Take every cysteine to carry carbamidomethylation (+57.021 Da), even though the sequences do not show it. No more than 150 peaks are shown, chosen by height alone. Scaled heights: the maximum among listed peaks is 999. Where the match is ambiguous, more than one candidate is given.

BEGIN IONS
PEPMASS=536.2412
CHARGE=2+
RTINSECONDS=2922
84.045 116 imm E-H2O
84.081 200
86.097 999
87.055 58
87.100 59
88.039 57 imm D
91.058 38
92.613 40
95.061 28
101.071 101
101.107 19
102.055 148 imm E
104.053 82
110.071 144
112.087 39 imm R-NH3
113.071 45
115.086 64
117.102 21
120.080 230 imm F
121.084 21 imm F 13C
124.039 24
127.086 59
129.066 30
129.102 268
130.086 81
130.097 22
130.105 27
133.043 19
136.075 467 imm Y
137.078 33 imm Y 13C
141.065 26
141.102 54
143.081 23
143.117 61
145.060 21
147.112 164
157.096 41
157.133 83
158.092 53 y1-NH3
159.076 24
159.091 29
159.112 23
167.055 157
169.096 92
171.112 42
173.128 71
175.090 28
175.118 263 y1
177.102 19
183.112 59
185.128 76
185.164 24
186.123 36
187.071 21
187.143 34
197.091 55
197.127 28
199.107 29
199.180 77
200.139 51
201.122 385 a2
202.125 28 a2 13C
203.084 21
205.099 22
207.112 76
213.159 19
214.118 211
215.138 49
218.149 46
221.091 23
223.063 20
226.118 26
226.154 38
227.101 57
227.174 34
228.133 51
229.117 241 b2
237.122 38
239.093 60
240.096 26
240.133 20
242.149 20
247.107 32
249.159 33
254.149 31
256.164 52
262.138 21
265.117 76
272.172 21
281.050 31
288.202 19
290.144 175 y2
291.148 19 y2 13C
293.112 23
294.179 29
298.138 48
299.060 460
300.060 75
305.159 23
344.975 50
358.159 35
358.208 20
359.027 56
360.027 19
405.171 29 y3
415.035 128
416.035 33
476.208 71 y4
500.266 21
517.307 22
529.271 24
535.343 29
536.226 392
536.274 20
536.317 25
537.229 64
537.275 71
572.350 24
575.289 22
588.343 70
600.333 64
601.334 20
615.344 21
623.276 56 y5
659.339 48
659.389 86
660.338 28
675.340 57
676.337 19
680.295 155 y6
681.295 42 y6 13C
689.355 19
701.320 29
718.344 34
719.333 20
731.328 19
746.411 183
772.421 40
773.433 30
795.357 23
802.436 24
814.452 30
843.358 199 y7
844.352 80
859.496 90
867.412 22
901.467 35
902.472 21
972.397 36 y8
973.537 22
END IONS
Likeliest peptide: VEYGFADDR
Est. probability: 99%
Modifications: none; Chemical formula: C47H66N12O17; Calculated monoisotopic mass: 1070.4669 Da; Share of listed intensity explained: 27%; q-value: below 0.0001; Taxon: Sparus aurata; Measured neutral mass: 1070.468 Da; Stretches of unproven order: none

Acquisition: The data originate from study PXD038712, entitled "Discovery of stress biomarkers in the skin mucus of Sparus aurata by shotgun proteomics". Sample species: Sparus aurata. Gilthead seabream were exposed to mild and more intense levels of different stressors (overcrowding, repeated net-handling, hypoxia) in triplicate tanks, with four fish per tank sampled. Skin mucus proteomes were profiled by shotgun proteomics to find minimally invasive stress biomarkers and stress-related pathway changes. The sample: material: skin mucus; treatment: hypoxia. The peptides result from digestion with trypsin. The peptides were measured on Q Exactive.